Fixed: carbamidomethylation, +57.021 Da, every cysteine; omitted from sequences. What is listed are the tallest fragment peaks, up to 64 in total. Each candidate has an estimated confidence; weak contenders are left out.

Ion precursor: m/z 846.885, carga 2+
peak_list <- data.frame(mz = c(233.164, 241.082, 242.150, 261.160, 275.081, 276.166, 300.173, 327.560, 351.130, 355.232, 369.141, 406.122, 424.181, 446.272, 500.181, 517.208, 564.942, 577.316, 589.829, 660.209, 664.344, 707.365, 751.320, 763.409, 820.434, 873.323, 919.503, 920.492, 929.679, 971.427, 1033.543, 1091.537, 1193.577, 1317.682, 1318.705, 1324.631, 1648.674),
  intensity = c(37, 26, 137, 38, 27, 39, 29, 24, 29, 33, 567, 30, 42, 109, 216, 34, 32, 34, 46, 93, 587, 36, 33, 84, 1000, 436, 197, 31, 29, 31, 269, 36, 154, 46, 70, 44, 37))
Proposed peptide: [Gln->pyro-Glu]-QEQMCNVGVSMGLTR (firm, 99%)
Chemical formula: C67H113N21O24S3
Monoisotopic mass: 1691.7429 Da
Matched intensity: 82%
Taxon: Homo sapiens
Measured neutral mass: 1691.755 Da
Residues the ladder does not order: Q1-E2, G12-L13, T14-R15
Annotated peaks:
241.082	b2
275.081	CN internal
276.166	y2
351.130	b3-H2O
369.141	b3
406.122	MCN internal
446.272	y4
500.181	b4
577.316	y5
660.209	b5
664.344	y6
763.409	y7
820.434	y8
873.323	b7
919.503	y9
1033.543	y10
1193.577	y11

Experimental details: The material is from Homo sapiens. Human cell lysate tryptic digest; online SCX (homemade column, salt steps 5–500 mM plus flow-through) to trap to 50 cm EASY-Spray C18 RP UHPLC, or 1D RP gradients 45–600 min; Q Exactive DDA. Experimental condition: run type: fraction series; material: cell lysate tryptic digest; method: 2D SCX-RP UHPLC-MS/MS, long gradients; fraction: SCX 5 mM salt step. The digesting enzyme was trypsin. The fragments were produced by HCD.